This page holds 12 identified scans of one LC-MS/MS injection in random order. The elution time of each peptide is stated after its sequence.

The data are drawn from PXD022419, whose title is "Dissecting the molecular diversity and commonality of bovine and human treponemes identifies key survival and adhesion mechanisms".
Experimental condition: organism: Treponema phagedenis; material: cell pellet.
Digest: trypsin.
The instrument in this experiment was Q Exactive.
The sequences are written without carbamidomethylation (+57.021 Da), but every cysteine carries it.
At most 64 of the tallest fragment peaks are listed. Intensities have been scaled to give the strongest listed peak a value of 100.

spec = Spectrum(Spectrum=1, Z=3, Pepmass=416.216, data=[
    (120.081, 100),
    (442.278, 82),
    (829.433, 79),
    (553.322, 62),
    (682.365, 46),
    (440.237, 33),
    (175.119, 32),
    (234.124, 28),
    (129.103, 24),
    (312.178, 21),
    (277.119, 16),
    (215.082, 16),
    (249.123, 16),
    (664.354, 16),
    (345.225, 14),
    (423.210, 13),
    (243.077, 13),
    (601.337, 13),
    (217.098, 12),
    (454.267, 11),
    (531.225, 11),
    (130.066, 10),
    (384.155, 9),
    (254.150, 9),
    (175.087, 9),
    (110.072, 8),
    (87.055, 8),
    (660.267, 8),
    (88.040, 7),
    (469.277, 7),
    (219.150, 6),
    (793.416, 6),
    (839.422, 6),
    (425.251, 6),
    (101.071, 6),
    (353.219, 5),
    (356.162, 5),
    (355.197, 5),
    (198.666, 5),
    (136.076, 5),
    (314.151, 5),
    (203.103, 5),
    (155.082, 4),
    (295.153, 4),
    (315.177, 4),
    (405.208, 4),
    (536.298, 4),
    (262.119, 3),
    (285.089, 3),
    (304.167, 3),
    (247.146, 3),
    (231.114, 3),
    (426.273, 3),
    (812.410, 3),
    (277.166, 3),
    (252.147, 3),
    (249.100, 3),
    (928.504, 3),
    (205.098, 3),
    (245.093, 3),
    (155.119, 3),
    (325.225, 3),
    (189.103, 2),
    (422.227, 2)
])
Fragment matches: 120.081 imm F; 829.433 y6; 553.322 y4; 682.365 y5; 440.237 y3; 175.119 y1; 234.124 a2; 312.178 y2; 277.119 int FE; 249.123 int FE-CO; 664.354 y5-H2O; 423.210 y3-NH3; 110.072 imm H; 87.055 a1; 219.150 int VF-CO; 101.071 imm Q; 295.153 y2-NH3; 536.298 y4-NH3; 262.119 b2; 304.167 int FGV; 247.146 int VF; 812.410 y6-NH3; 277.166 y4++; 928.504 y7; 205.098 int FG; 245.093 b2-NH3; 422.227 y3-H2O
Suggested sequence: NFGVFELQHR (prob. 0.99)
Eluted at 46.5 min

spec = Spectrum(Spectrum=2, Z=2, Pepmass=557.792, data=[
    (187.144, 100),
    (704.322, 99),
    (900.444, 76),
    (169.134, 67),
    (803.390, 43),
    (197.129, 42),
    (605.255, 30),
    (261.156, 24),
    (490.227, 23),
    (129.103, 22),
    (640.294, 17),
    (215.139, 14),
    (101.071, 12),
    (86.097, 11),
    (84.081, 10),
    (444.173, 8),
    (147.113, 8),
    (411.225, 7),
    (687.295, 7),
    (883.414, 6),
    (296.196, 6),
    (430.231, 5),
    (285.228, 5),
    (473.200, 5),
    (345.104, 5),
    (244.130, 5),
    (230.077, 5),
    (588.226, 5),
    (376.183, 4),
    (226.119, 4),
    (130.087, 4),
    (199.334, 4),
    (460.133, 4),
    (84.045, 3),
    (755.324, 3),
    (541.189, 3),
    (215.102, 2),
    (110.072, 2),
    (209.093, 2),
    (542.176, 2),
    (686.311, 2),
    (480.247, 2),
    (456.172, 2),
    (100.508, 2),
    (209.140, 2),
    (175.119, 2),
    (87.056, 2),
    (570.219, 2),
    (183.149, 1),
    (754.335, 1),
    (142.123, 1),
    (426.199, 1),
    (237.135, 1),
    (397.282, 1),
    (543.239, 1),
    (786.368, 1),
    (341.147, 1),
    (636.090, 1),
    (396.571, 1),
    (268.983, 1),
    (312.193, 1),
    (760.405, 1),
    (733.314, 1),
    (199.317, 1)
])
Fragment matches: 187.144 a2; 704.322 y6; 900.444 y8; 803.390 y7; 197.129 b2-H2O; 605.255 y5; 261.156 y2; 490.227 y4; 129.103 y1-H2O; 640.294 int PVVDND; 215.139 b2; 86.097 imm L/I; 84.081 imm K-NH3; 444.173 int VDND; 147.113 y1; 411.225 int PVVD; 687.295 y6-NH3; 883.414 y8-NH3; 296.196 int PVV; 473.200 y4-NH3; 345.104 int DND; 244.130 y2-NH3; 230.077 int DN; 588.226 y5-NH3; 376.183 y3; 130.087 y1-NH3; 215.102 int VD; 686.311 y6-H2O; 87.056 imm N; 786.368 y7-NH3; 312.193 b3
Suggested sequence: TLPVVDNDNK (prob. 0.99)
Eluted at 31.0 min

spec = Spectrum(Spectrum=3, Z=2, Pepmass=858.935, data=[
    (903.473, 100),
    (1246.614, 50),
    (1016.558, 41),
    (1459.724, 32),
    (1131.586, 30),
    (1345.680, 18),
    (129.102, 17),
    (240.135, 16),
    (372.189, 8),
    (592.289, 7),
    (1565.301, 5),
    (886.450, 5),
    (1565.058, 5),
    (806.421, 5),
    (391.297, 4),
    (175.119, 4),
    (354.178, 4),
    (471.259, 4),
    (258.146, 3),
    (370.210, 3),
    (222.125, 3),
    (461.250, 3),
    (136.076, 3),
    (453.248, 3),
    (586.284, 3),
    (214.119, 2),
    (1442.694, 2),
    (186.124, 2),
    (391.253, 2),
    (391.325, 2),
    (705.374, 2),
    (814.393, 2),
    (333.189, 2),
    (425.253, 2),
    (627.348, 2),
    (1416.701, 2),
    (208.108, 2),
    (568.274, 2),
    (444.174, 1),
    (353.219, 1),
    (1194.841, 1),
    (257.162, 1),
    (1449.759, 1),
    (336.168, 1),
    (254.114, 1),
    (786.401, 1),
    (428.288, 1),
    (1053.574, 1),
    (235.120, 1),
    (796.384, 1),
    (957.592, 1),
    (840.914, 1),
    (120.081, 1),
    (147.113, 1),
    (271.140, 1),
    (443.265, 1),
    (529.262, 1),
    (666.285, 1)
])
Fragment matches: 903.473 y8; 1246.614 y11; 1016.558 y9; 1459.724 y13; 1131.586 y10; 1345.680 y12; 240.135 b2-H2O; 372.189 b3; 592.289 y5; 886.450 y8-NH3; 806.421 y7; 175.119 y1; 354.178 b3-H2O; 471.259 b4; 258.146 b2; 461.250 y4; 453.248 b4-H2O; 586.284 b5; 214.119 int NV; 1442.694 y13-NH3; 186.124 int NV-CO; 705.374 y6; 814.393 b7; 333.189 y3; 568.274 b5-H2O; 444.174 int NVDD; 786.401 a7; 796.384 b7-H2O; 443.265 a4
Suggested sequence: EKNVDDLPTLMQSAR (prob. 0.99)
Eluted at 46.1 min

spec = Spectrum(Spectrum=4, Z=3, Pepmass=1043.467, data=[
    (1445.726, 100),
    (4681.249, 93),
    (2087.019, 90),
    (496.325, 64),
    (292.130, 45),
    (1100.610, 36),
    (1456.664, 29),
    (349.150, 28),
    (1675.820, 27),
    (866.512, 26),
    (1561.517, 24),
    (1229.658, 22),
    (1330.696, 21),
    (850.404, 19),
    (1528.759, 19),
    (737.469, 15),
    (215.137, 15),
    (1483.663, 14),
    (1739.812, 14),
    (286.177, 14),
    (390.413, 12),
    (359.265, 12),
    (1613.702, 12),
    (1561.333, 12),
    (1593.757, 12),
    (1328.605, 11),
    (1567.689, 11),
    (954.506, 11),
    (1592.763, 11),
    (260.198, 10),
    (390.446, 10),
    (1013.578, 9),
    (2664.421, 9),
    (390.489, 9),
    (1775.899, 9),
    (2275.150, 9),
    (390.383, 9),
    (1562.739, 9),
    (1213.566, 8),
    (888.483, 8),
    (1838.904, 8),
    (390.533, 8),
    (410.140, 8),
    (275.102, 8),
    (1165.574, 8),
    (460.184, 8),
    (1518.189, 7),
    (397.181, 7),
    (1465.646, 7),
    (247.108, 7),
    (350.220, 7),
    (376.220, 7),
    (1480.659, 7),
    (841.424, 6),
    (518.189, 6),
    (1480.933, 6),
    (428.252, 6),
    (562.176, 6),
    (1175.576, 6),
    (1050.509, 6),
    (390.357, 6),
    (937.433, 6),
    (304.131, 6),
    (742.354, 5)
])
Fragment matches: 1445.726 y12; 496.325 y4; 1100.610 y9; 349.150 b3; 866.512 y7; 1229.658 y10; 1330.696 y11; 1528.759 y13-CH4SO; 737.469 y6; 359.265 y3; 1593.757 y13 isotope; 1592.763 y13; 260.198 y2; 1013.578 y8; 1838.904 y15; 410.140 int FM[Oxidation]D; 460.184 b4-NH3; 350.220 int IHV
Suggested sequence: GQYQYDDGESFVFM[Oxidation]DTESFEQIHVLK (prob. 0.99)
Eluted at 67.9 min

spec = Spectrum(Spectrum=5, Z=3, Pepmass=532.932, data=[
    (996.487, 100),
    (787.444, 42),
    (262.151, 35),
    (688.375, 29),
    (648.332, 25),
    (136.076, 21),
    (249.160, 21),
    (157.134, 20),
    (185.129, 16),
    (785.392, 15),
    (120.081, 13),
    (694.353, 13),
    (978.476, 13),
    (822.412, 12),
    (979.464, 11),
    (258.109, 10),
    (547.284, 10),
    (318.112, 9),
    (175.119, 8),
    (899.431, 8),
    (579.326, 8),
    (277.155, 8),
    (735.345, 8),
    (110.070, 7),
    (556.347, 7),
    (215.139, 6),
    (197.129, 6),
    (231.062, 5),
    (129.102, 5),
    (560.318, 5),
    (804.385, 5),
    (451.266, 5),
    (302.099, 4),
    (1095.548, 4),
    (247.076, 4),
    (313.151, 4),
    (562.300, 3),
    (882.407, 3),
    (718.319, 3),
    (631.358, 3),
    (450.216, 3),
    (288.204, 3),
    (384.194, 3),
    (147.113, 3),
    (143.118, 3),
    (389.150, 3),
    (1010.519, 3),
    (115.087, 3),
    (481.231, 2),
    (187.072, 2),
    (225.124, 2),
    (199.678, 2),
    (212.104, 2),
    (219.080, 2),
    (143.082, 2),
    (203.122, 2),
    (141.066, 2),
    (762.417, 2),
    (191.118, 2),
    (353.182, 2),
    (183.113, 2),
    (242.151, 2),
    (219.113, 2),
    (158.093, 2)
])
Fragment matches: 996.487 y9; 262.151 y2; 648.332 y6; 157.134 a2; 185.129 b2; 785.392 y7; 978.476 y9-H2O; 979.464 y9-NH3; 258.109 int AAD; 547.284 y5; 318.112 int ADM; 175.119 y1; 899.431 y8; 110.070 imm H; 197.129 int VP; 1095.548 y10; 247.076 int DM; 882.407 y8-NH3; 450.216 y8++; 384.194 y7-H2O++; 389.150 int AADM; 115.087 int AA-CO; 187.072 int AD; 212.104 int PN; 219.080 int DM-CO; 143.082 int AA; 353.182 b4-H2O; 158.093 y1-NH3
Suggested sequence: LAADMVPNHTGLDSR (prob. 0.99)
Another precursor seems to contribute: YIVGAGINTR [z=2] - 277.155 b2; 560.318 y5; 631.358 y6; 688.375 y7; 787.444 y8
Eluted at 37.4 min

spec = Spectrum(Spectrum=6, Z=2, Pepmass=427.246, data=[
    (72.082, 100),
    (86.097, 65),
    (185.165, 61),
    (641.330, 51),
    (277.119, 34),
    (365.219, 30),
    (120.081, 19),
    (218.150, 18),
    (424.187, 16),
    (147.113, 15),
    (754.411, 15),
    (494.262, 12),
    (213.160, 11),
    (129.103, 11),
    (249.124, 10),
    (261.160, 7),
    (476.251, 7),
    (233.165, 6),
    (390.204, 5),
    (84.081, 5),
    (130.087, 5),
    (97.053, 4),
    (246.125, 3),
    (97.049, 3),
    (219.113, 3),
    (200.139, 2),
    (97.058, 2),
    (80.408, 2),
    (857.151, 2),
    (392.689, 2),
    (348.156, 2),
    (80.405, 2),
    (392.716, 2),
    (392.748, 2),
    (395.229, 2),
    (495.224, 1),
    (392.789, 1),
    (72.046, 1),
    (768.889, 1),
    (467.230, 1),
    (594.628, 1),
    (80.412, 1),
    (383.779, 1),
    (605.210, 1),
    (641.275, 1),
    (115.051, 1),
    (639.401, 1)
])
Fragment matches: 72.082 imm V; 86.097 imm L/I; 185.165 a2; 641.330 y5; 277.119 int FE; 365.219 y3; 120.081 imm F; 218.150 y2; 424.187 int FEF; 147.113 y1; 754.411 y6; 494.262 y4; 213.160 b2; 129.103 y1-H2O; 249.124 int FE-CO; 261.160 int LF; 476.251 y4-H2O; 233.165 int LF-CO; 390.204 int LFE; 84.081 imm K-NH3; 130.087 y1-NH3; 219.113 int FA; 200.139 y2-H2O; 348.156 int EFA; 495.224 int FEFA
Suggested sequence: VLFEFAK (prob. 0.99)
Eluted at 52.3 min

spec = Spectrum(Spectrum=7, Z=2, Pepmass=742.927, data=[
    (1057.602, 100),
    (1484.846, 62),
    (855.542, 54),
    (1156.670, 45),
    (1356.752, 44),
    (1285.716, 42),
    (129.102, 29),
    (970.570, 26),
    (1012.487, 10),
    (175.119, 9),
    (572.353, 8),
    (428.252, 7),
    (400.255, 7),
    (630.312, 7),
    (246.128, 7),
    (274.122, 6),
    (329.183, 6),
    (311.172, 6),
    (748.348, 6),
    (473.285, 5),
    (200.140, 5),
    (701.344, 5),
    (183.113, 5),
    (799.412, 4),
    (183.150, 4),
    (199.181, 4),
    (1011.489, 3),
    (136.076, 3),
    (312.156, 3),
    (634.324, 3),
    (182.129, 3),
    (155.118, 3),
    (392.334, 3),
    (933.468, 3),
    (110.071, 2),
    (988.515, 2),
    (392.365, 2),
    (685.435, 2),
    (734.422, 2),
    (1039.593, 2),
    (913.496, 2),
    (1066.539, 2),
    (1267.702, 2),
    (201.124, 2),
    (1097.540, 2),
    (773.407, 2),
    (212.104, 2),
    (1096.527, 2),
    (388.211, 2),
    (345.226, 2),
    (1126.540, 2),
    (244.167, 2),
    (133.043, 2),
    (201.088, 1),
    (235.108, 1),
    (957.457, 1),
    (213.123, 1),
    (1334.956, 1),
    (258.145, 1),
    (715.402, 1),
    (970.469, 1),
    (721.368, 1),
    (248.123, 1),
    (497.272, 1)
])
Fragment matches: 1057.602 y10; 1484.846 precursor; 855.542 y8; 1156.670 y11; 1356.752 y13; 1285.716 y12; 970.570 y9; 175.119 y1; 572.353 y5; 428.252 b4; 400.255 a4; 630.312 b6; 329.183 b3; 311.172 b3-H2O; 473.285 y4; 200.140 b2; 183.113 b2-NH3; 312.156 b3-NH3; 182.129 b2-H2O; 685.435 y6; 1039.593 y10-H2O; 913.496 b9; 1267.702 y12-H2O; 345.226 y3; 201.088 int AE; 497.272 b5-H2O
Suggested sequence: KAEVSDIGLVQAVR (prob. 0.99)
Eluted at 41.8 min

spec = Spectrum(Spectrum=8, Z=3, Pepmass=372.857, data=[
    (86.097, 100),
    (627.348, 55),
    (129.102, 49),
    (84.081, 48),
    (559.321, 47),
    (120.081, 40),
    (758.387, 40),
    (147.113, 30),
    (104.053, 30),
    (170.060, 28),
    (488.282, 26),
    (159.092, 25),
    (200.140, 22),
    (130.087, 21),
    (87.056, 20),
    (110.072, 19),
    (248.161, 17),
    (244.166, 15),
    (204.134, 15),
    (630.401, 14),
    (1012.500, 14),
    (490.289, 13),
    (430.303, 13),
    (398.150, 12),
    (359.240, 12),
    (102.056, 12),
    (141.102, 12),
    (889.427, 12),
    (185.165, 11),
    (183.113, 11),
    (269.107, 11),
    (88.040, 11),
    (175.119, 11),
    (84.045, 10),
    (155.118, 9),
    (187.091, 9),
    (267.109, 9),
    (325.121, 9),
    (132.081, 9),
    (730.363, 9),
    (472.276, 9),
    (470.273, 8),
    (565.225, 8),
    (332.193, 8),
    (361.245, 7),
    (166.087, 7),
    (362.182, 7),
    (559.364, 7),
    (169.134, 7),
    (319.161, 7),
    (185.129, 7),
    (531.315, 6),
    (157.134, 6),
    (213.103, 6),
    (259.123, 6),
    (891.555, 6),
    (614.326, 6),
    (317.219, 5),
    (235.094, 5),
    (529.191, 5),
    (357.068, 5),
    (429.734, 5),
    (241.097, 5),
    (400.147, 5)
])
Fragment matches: 86.097 imm L/I; 627.348 y5; 129.102 y1-H2O; 84.081 imm K-NH3; 758.387 y6; 147.113 y1; 104.053 imm M; 200.140 a2; 130.087 y1-NH3; 87.056 a1; 110.072 imm H; 248.161 y2; 490.289 y4; 398.150 int MHE; 102.056 imm E; 889.427 y7; 84.045 imm E-H2O; 472.276 y4-H2O; 361.245 y3; 529.191 int MMHE; 400.147 int MMH
Suggested sequence: NLMMHELTK (prob. 0.99)
Eluted at 33.6 min

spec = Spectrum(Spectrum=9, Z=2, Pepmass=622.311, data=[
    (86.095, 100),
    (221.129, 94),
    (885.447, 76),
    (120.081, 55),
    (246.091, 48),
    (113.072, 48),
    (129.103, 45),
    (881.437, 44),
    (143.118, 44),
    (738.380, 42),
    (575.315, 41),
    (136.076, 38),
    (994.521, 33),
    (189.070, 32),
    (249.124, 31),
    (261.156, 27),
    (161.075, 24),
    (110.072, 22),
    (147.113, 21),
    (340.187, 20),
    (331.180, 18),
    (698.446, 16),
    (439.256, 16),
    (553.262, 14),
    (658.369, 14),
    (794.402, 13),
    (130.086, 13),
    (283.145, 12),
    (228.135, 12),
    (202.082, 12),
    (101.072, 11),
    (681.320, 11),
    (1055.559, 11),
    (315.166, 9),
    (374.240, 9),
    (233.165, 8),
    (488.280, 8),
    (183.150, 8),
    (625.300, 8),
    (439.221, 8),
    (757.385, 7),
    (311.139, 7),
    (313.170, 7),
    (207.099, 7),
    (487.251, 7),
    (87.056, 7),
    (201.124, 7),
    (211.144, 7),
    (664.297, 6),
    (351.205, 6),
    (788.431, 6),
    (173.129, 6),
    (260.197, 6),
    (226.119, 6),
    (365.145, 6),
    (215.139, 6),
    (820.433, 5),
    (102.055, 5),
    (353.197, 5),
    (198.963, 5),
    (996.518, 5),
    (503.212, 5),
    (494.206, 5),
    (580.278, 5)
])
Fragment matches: 86.095 imm L/I; 885.447 y7; 120.081 imm F; 246.091 b3; 129.103 y1-H2O; 738.380 y6; 575.315 y5; 136.076 imm Y; 189.070 b2; 261.156 y2; 161.075 a2; 147.113 y1; 130.086 y1-NH3; 283.145 int FY-CO; 228.135 int NL; 202.082 int SN; 1055.559 y9; 315.166 int SNL; 374.240 y3; 488.280 y4; 311.139 int FY; 87.056 imm N; 365.145 int YSN
Suggested sequence: GMGIFYSNLNK (prob. 0.99)
Another precursor seems to contribute: TFLSLQNYEK [z=2] - 249.124 b2; 439.221 y3; 553.262 y4; 681.320 y5; 794.402 y6; 881.437 y7; 994.521 y8
Eluted at 51.5 min

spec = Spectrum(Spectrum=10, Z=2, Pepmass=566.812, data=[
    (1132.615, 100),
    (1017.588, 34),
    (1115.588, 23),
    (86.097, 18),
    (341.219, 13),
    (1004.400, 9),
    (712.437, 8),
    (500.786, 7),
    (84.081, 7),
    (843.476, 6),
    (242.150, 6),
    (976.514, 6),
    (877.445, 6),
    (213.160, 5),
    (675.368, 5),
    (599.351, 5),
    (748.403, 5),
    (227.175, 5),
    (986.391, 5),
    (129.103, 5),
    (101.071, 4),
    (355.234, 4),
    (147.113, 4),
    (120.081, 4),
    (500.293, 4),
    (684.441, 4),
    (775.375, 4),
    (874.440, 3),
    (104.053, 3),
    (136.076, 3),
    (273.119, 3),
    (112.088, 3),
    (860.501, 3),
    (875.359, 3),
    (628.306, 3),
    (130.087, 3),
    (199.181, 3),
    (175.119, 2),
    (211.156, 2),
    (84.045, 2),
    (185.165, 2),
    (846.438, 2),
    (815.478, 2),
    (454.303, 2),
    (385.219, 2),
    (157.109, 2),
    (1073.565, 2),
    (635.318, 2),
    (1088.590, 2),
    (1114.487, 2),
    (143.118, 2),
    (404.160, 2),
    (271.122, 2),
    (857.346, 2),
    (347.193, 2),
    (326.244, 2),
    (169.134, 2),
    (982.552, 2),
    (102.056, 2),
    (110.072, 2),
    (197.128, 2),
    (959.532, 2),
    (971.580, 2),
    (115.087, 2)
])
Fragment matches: 1132.615 precursor; 86.097 imm L/I; 712.437 b6; 843.476 b7; 976.514 y8; 877.445 y7; 599.351 b5; 748.403 y6; 500.293 b8++; 684.441 a6; 104.053 imm M; 273.119 y2-NH3; 112.088 imm R-NH3; 84.045 imm E-H2O; 815.478 a7; 385.219 b3; 635.318 y5; 404.160 y3-NH3; 982.552 b8-NH3; 102.056 imm E
Suggested sequence: RVEITIMRD (prob. 0.99)
Eluted at 36.6 min

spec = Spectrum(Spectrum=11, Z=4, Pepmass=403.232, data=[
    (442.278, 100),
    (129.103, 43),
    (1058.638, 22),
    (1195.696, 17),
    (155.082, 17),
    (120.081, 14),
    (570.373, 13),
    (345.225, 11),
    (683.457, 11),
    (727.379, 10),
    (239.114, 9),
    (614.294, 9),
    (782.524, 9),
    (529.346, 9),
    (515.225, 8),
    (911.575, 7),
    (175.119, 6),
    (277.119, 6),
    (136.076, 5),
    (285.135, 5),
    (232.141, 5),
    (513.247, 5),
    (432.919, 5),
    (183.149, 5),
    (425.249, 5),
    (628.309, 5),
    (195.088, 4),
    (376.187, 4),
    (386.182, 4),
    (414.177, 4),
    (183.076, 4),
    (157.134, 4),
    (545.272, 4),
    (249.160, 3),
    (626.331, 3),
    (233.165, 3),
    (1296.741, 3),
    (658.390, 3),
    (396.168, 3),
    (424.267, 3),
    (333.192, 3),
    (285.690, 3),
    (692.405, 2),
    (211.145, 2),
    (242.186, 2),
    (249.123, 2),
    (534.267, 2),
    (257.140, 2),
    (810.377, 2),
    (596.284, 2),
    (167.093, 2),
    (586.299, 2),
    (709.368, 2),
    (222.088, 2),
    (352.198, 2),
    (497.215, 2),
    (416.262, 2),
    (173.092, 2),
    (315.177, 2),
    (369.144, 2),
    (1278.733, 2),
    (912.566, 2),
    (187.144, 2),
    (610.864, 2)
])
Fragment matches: 442.278 y4; 1058.638 y9; 1195.696 y10; 120.081 imm F; 570.373 y5; 345.225 y3; 683.457 y6; 239.114 int TH; 782.524 y7; 515.225 int THFE; 911.575 y8; 175.119 y1; 277.119 int FE; 285.135 int HF; 232.141 y2; 513.247 int HFEV; 432.919 y11+++; 183.149 int PL-CO; 425.249 y4-NH3; 376.187 int FEV; 386.182 int THF; 414.177 int HFE; 183.076 b2-H2O; 1296.741 y11; 396.168 int HFE-H2O; 424.267 y4-H2O; 285.690 y5++; 211.145 int PL; 242.186 int LK; 249.123 int FE-CO; 534.267 b5-H2O; 257.140 int HF-CO; 810.377 b7-H2O; 352.198 int LTH; 173.092 a2; 1278.733 y11-H2O
Suggested sequence: EALTHFEVLKPLGR (prob. 0.99)
Eluted at 47.3 min

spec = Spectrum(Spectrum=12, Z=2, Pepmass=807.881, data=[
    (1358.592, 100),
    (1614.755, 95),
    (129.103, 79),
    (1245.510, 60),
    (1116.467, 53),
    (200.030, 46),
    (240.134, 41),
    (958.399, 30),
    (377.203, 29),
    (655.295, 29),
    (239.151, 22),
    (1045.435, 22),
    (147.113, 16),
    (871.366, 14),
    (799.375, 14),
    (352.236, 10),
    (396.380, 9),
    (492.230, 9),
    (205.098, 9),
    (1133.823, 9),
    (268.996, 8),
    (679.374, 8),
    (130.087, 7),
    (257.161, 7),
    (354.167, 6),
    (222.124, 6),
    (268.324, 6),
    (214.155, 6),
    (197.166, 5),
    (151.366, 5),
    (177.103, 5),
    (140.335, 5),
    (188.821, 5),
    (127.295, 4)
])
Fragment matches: 1358.592 y12; 1614.755 precursor; 129.103 y1-H2O; 1245.510 y11; 1116.467 y10; 240.134 b2-NH3; 958.399 y8; 377.203 y3; 655.295 y5; 239.151 b2-H2O; 1045.435 y9; 147.113 y1; 871.366 y7; 352.236 b3-H2O; 492.230 y4; 130.087 y1-NH3; 257.161 b2
Suggested sequence: KQIEASSSEYDTEK (prob. 0.99)
Eluted at 21.3 min